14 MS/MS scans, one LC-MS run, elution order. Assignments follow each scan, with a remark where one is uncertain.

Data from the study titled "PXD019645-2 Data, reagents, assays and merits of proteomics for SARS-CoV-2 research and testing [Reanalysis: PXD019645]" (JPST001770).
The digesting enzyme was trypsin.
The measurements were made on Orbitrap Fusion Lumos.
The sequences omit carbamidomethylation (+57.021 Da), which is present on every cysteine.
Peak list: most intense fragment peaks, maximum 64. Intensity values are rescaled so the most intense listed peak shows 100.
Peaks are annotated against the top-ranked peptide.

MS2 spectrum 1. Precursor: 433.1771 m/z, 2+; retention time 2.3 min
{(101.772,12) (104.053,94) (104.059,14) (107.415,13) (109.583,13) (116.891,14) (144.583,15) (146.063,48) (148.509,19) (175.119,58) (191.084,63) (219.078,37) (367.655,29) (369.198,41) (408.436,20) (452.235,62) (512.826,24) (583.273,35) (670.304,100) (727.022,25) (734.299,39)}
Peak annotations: {"175.119": "y1 +R", "369.198": "y3 +GH", "734.299": "y6 +SMM(ox)", "367.655": "y6^2+", "219.078": "b2 +MS", "452.235": "y4-CH4SO", "583.273": "y5-CH4SO", "670.304": "y6-CH4SO", "191.084": "a2", "104.053": "Imm-M"}
Peptide candidates: {"MSMM(ox)GHR": "low, 60%", "MSM(ox)MGHR": "very low, 35%"}
Positional isomers that this scan does not fully resolve.

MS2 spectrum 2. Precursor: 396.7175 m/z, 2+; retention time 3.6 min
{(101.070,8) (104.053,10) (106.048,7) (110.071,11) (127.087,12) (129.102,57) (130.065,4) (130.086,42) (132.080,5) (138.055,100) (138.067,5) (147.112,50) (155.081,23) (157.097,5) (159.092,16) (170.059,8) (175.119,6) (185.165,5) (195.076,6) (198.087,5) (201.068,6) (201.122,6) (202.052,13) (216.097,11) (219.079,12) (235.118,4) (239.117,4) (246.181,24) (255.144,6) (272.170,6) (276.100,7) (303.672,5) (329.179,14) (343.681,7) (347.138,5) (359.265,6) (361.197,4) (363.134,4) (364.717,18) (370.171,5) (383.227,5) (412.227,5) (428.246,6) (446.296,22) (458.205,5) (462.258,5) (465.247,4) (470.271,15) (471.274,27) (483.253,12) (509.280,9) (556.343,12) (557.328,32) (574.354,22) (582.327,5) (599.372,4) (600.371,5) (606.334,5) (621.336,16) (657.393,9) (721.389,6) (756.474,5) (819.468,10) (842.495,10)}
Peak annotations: {"147.112": "y1 +K", "246.181": "y2 +V", "359.265": "y3 +L", "446.296": "y4 +S", "574.354": "y5 +Q", "721.389": "y6 +M(ox)", "361.197": "y6^2+", "219.079": "b2 +AM(ox)", "347.138": "b3 +Q", "129.102": "y1-H2O", "130.086": "y1-NH3", "556.343": "y5-H2O", "557.328": "y5-NH3", "657.393": "y6-CH4SO", "155.081": "b2-CH4SO", "201.068": "b2-H2O", "370.171": "b4-CH4SO", "483.253": "b5-CH4SO", "582.327": "b6-CH4SO", "364.717": "parent-CH4SO^2+", "329.179": "internal QSL", "363.134": "internal M(ox)QS", "428.246": "internal QSLV", "101.070": "Imm-Q", "104.053": "Imm-M"}
Peptide candidates: {"AM(ox)QSLVK": "high, 99%"}

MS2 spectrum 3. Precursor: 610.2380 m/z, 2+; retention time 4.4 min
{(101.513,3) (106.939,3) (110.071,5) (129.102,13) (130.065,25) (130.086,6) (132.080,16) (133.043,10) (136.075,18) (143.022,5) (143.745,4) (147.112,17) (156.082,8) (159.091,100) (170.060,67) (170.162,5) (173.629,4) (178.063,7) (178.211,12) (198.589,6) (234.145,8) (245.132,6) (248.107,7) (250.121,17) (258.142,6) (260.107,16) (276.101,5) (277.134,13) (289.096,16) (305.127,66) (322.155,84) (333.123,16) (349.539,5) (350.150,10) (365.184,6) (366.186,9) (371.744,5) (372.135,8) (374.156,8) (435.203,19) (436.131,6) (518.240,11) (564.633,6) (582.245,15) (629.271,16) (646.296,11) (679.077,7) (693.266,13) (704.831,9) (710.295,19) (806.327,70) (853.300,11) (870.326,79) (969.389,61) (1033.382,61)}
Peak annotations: {"147.112": "y1 +K", "435.203": "y3 +CQ", "710.295": "y5 +QM(ox)", "870.326": "y6 +C", "1033.382": "y7 +Y", "350.150": "b2 +WY", "129.102": "y1-H2O", "130.086": "y1-NH3", "258.142": "y2-NH3", "518.240": "y4-CH4SO", "646.296": "y5-CH4SO", "693.266": "y5-NH3", "806.327": "y6-CH4SO", "853.300": "y6-NH3", "969.389": "y7-CH4SO", "322.155": "a2", "248.107": "internal QM(ox)-CO", "276.101": "internal QM(ox)", "289.096": "internal CQ", "436.131": "internal CQM(ox)", "133.043": "Imm-C(cam)", "136.075": "Imm-Y", "159.091": "Imm-W"}
Peptide candidates: {"WYCQM(ox)CQK": "high, 99%"}

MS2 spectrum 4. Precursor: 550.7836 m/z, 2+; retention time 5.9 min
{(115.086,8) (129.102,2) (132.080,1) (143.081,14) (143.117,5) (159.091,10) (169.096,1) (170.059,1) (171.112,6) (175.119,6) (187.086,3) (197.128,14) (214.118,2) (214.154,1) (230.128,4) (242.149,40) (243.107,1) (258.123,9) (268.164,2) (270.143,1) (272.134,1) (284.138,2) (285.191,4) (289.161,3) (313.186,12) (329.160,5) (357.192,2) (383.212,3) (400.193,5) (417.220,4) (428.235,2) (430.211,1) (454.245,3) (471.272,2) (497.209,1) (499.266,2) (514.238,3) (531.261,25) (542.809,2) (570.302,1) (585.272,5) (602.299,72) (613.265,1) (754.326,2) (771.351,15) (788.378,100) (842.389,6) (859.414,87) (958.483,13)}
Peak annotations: {"175.119": "y1 +R", "289.161": "y2 +N", "417.220": "y3 +Q", "531.261": "y4 +N", "602.299": "y5 +A", "788.378": "y6 +W", "859.414": "y7 +A", "430.211": "y7^2+", "958.483": "y8 +V", "143.081": "b2 +AA", "242.149": "b3 +V", "313.186": "b4 +A", "499.266": "b5 +W", "570.302": "b6 +A", "272.134": "y2-NH3", "400.193": "y3-NH3", "514.238": "y4-NH3", "585.272": "y5-NH3", "771.351": "y6-NH3", "842.389": "y7-NH3", "115.086": "a2", "214.154": "a3", "285.191": "a4", "471.272": "a5", "143.117": "internal AV-CO", "171.112": "internal AV", "230.128": "internal AW-CO", "243.107": "internal NQ", "258.123": "internal AW", "329.160": "internal AWA", "357.192": "internal VAW", "159.091": "Imm-W"}
Peptide candidates: {"AAVAWANQNR": "high, 99%"}

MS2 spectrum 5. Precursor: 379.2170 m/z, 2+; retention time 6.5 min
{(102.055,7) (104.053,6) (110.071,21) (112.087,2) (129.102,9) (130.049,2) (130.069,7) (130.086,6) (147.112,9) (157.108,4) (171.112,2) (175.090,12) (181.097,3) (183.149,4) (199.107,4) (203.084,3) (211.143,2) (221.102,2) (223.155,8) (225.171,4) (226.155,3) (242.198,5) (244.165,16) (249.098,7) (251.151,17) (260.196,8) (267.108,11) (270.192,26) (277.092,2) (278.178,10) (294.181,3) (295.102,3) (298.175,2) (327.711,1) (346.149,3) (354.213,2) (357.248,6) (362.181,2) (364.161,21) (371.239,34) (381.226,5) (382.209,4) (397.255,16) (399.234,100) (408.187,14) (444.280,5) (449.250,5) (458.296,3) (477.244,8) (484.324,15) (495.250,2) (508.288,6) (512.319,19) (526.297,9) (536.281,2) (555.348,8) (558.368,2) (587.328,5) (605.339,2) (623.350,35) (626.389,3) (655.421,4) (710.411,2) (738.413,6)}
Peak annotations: {"147.112": "y1 +K", "244.165": "y2 +P", "357.248": "y3 +L", "458.296": "y4 +T", "555.348": "y5 +P", "278.178": "y5^2+", "626.389": "y6 +A", "203.084": "b2 +MA", "129.102": "y1-H2O", "130.086": "y1-NH3", "226.155": "y2-H2O", "175.090": "a2", "104.053": "Imm-M"}
Peptide candidates: {"MAPTLPK": "fairly high, 90%"}

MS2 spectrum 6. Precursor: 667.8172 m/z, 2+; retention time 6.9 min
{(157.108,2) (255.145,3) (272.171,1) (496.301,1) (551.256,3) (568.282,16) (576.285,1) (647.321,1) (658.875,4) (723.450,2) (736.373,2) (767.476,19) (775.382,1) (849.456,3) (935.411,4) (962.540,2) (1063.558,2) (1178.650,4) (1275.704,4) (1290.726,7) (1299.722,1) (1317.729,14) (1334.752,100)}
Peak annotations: {"576.285": "y4", "647.321": "y5 +A", "775.382": "y6 +Q", "935.411": "y7 +C", "157.108": "y1-H2O"}
Peptide candidates: {"SALQCQAWQSR": "fairly high, 90%"}

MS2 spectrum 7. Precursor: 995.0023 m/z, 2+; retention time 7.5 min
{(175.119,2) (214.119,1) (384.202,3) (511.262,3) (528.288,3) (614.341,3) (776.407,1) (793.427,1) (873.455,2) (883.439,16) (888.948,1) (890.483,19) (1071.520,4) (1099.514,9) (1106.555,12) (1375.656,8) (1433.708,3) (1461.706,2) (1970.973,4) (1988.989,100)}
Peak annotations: {"175.119": "y1 +R", "528.288": "y5", "793.427": "y8 +PPA", "890.483": "y9 +P", "1106.555": "y11 +SE", "1375.656": "y14 +PGD", "214.119": "b2 +VN", "614.341": "b5 +PFR", "883.439": "b8 +PGD", "1099.514": "b10 +SE", "1461.706": "b14", "511.262": "y5-NH3", "776.407": "y8-NH3", "873.455": "y9-NH3", "1071.520": "a10", "1433.708": "a14", "1988.989": "parent"}
Peptide candidates: {"VNPFRPGDSEPPPAPGAQR": "fairly high, 90%"}

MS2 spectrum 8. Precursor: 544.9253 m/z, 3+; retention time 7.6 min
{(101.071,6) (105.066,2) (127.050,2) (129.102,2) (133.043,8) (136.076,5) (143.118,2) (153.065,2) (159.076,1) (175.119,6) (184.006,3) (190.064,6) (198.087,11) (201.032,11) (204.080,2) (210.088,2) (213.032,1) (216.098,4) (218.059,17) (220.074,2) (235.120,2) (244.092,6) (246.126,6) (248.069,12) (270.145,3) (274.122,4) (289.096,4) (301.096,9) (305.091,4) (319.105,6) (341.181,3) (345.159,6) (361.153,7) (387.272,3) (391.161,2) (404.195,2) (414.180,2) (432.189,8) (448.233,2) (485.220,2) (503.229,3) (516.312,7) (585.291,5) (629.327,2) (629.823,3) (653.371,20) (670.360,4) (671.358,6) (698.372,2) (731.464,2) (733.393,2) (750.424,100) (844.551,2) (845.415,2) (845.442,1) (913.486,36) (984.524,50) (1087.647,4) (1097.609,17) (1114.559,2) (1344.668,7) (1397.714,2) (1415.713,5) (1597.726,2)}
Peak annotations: {"175.119": "y1 +R", "387.272": "y3 +VI", "516.312": "y4 +E", "653.371": "y5 +H", "750.424": "y6 +P", "913.486": "y7 +Y", "984.524": "y8 +A", "1097.609": "y9 +I", "629.327": "y10^2+ +C", "1344.668": "y11 +S", "1415.713": "y12 +A", "218.059": "b2 +GC", "289.096": "b3 +A", "733.393": "y6-NH3", "190.064": "a2", "159.076": "internal AS", "220.074": "internal SC-CO", "235.120": "internal PH", "246.126": "internal CI-CO", "248.069": "internal SC", "274.122": "internal CI", "301.096": "internal CAS-H2O", "319.105": "internal CAS", "345.159": "internal CIA", "361.153": "internal SCI", "432.189": "internal ASCI", "133.043": "Imm-C(cam)", "136.076": "Imm-Y"}
Peptide candidates: {"GCASCIAYPHEVIR": "high, 99%"}

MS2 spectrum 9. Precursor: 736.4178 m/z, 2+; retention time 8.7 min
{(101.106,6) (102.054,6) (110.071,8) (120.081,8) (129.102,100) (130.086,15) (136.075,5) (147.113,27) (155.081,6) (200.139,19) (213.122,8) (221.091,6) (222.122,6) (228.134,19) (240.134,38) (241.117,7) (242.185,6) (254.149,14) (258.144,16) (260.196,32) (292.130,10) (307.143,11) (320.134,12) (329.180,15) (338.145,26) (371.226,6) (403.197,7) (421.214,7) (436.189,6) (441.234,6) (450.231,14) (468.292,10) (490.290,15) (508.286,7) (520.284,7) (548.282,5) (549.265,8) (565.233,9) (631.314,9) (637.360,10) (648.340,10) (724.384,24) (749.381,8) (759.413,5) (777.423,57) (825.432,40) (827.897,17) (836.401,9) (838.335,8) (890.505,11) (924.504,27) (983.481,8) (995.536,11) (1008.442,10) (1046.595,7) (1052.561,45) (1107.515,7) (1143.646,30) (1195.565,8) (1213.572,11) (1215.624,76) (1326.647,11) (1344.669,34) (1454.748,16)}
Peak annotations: {"147.113": "y1 +K", "260.196": "y2 +I", "468.292": "y4 +HA", "777.423": "y7 +PPD", "890.505": "y8 +L", "1046.595": "y10 +GV", "1143.646": "y11 +P", "228.134": "b2 +NI", "329.180": "b3 +T", "129.102": "y1-H2O", "130.086": "y1-NH3", "242.185": "y2-H2O", "759.413": "y7-H2O", "200.139": "a2", "254.149": "internal PGV", "631.314": "internal PPDHAI", "101.106": "Imm-K", "110.071": "Imm-H"}
Peptide candidates: {"NITPGVLPPDHAIK": "high, 99%"}
Further peaks fit a co-eluting peptide: KEYGAVTSFTELK (2+), giving b2 258.144, b5 549.265, y6 724.384, b7 749.381, y7 825.432, y8 924.504, b9 983.481, y9 995.536, y10 1052.561, b11 1213.572, y11 1215.624, b12 1326.647, y12 1344.669

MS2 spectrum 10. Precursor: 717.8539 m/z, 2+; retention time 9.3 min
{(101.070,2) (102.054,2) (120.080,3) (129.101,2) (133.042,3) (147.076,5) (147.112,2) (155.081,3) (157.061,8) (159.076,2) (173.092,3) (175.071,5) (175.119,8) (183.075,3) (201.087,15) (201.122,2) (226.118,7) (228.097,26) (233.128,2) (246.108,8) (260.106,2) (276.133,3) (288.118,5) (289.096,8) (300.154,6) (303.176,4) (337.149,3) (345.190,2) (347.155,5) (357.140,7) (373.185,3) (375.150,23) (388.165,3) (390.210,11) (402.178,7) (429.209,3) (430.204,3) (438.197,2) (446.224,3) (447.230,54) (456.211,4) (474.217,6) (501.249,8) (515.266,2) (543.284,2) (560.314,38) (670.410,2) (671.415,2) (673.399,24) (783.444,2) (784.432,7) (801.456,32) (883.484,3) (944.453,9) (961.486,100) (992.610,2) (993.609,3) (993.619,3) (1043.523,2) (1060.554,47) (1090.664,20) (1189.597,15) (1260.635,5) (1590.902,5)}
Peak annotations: {"175.119": "y1 +R", "303.176": "y2 +Q", "390.210": "y3 +S", "447.230": "y4 +G", "560.314": "y5 +L", "673.399": "y6 +L", "801.456": "y7 +Q", "961.486": "y8 +C", "1060.554": "y9 +V", "1189.597": "y10 +E", "1260.635": "y11 +A", "175.071": "b2 +SS", "246.108": "b3 +A", "375.150": "b4 +E", "474.217": "b5 +V", "373.185": "y3-NH3", "430.204": "y4-NH3", "543.284": "y5-NH3", "783.444": "y7-H2O", "784.432": "y7-NH3", "944.453": "y8-NH3", "1043.523": "y9-NH3", "157.061": "b2-H2O", "228.097": "b3-H2O", "357.140": "b4-H2O", "456.211": "b5-H2O", "147.076": "a2", "347.155": "a4", "446.224": "a5", "159.076": "internal SA", "173.092": "internal AE-CO", "183.075": "internal AE-H2O", "201.087": "internal AE", "260.106": "internal VC", "288.118": "internal SAE", "289.096": "internal CQ", "300.154": "internal AEV", "388.165": "internal VCQ", "402.178": "internal CQL", "501.249": "internal VCQL", "515.266": "internal CQLL", "101.070": "Imm-Q", "102.054": "Imm-E", "133.042": "Imm-C(cam)"}
Peptide candidates: {"SSAEVCQLLGSQR": "high, 99%"}

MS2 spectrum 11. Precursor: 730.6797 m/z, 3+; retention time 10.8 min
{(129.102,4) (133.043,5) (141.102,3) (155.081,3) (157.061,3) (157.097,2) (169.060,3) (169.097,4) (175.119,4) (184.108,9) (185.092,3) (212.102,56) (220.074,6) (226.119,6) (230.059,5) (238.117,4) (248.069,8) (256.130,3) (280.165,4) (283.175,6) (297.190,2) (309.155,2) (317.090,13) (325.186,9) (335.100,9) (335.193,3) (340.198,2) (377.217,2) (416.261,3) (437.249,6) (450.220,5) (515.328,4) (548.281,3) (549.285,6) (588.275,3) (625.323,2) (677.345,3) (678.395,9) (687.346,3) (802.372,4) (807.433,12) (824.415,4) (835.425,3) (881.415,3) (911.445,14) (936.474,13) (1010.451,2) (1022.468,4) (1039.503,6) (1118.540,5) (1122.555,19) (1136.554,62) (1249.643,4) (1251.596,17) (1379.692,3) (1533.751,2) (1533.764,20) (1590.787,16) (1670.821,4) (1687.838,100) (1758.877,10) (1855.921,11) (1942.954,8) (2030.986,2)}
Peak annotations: {"175.119": "y1 +R", "416.261": "y3 +QI", "515.328": "y4 +V", "678.395": "y5 +Y", "807.433": "y6 +E", "936.474": "y7 +E", "1122.555": "y8 +W", "1251.596": "y9 +E", "1379.692": "y10 +K", "1533.764": "y12 +PG", "1590.787": "y13 +G", "1687.838": "y14 +P", "1758.877": "y15 +A", "1855.921": "y16 +P", "1942.954": "y17 +S", "248.069": "b2 +CS", "335.100": "b3 +S", "1670.821": "y14-NH3", "835.425": "y14-H2O^2+", "230.059": "b2-H2O", "317.090": "b3-H2O", "133.043": "a1", "220.074": "a2", "141.102": "internal PA-CO", "155.081": "internal PG", "157.097": "internal SP-CO", "169.097": "internal PA", "185.092": "internal SP", "212.102": "internal GPG", "226.119": "internal APG", "238.117": "internal SPA-H2O", "256.130": "internal SPA", "283.175": "internal PGK", "309.155": "internal PGPG", "340.198": "internal GPGK", "437.249": "internal PGPGK"}
Peptide candidates: {"CSSPAPGPGKEWEEYVQIR": "high, 99%"}

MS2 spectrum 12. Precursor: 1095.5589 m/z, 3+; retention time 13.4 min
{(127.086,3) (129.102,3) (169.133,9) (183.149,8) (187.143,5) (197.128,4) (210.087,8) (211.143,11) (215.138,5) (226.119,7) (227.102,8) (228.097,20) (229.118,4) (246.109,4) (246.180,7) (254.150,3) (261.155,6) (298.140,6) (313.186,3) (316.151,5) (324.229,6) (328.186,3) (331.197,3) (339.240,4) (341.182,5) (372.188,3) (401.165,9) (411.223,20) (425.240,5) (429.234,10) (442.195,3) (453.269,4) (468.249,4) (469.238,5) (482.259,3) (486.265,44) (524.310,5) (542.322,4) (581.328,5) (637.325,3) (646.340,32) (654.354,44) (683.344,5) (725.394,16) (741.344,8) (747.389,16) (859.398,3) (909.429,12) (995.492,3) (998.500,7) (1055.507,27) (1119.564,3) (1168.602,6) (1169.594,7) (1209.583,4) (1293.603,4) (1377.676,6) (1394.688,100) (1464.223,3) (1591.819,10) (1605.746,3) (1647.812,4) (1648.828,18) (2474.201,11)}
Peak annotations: {"246.180": "y2 +VK", "646.340": "y6", "747.389": "y7 +T", "1119.564": "y10 +CVI", "2474.201": "y24", "246.109": "b3 +GST", "129.102": "y1-H2O", "1293.603": "y25-NH3^2+", "228.097": "b3-H2O", "341.182": "b4-H2O"}
Peptide candidates: {"GSTLPLLEGPQTDGVTIGDKGECVITPSTDVK": "low, 60%", "none of these": "low, 40%"}

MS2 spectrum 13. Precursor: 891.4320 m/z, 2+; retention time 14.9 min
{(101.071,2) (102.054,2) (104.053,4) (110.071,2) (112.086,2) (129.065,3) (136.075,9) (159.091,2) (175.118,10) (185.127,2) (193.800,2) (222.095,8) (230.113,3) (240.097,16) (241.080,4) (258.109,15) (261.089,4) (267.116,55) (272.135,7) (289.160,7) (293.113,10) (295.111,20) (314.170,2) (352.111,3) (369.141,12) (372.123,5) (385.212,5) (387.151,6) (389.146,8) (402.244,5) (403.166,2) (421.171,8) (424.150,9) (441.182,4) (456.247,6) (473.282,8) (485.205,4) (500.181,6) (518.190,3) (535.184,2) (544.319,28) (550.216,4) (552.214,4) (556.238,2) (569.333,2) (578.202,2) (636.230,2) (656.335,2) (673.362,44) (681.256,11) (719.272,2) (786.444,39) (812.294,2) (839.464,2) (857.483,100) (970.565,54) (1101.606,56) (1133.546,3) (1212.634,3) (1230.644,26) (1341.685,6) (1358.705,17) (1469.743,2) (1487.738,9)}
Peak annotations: {"175.118": "y1 +R", "289.160": "y2 +N", "402.244": "y3 +I", "473.282": "y4 +A", "544.319": "y5 +A", "673.362": "y6 +E", "786.444": "y7 +I", "857.483": "y8 +A", "970.565": "y9 +I", "1101.606": "y10 +M", "1230.644": "y11 +E", "1358.705": "y12 +Q", "1487.738": "y13 +E", "295.111": "b2 +MY", "424.150": "b3 +E", "552.214": "b4 +Q", "681.256": "b5 +E", "812.294": "b6 +M", "272.135": "y2-NH3", "656.335": "y6-NH3", "839.464": "y8-H2O", "1212.634": "y11-H2O", "1341.685": "y12-NH3", "1469.743": "y13-H2O", "535.184": "b4-NH3", "267.116": "a2", "185.127": "internal IA", "230.113": "internal EQ-CO", "240.097": "internal EQ-H2O", "258.109": "internal EQ", "261.089": "internal EM", "293.113": "internal YE", "314.170": "internal AIE", "369.141": "internal EQE-H2O", "387.151": "internal EQE", "389.146": "internal QEM", "421.171": "internal YEQ", "518.190": "internal EQEM", "550.216": "internal YEQE", "101.071": "Imm-Q", "102.054": "Imm-E", "104.053": "Imm-M", "112.086": "Imm-R-NH3", "136.075": "Imm-Y"}
Peptide candidates: {"MYEQEMIAIEAAINR": "high, 99%"}

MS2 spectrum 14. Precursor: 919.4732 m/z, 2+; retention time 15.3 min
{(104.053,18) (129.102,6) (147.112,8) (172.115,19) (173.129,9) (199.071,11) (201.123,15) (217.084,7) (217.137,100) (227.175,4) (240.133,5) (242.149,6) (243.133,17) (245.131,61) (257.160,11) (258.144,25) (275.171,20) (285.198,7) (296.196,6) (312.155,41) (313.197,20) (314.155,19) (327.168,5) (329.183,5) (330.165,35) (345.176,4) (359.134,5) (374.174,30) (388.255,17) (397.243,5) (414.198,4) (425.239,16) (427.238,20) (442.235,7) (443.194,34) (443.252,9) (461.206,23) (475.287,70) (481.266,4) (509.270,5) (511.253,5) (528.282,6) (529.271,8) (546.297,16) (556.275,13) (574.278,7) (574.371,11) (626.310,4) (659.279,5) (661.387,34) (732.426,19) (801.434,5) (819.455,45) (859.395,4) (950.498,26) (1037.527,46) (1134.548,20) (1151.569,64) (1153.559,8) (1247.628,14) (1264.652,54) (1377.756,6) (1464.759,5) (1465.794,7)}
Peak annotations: {"147.112": "y1 +K", "275.171": "y2 +Q", "388.255": "y3 +L", "475.287": "y4 +S", "661.387": "y6 +SV", "732.426": "y7 +A", "819.455": "y8 +S", "950.498": "y9 +M", "1037.527": "y10 +S", "1151.569": "y11 +N", "1264.652": "y12 +L", "1464.759": "y14 +SL", "245.131": "b2 +ML", "374.174": "b3 +E", "461.206": "b4 +S", "129.102": "y1-H2O", "257.160": "y2-H2O", "258.144": "y2-NH3", "1134.548": "y11-NH3", "1247.628": "y12-NH3", "443.194": "b4-H2O", "556.275": "b5-H2O", "217.137": "a2", "173.129": "internal SL-CO", "201.123": "internal SL", "227.175": "internal LL", "242.149": "internal LQ", "243.133": "internal LE", "312.155": "internal LES-H2O", "329.183": "internal SLQ", "330.165": "internal LES", "345.176": "internal SASV", "443.252": "internal LESL", "104.053": "Imm-M"}
Peptide candidates: {"MLESLLNSMSASVSLQK": "high, 99%"}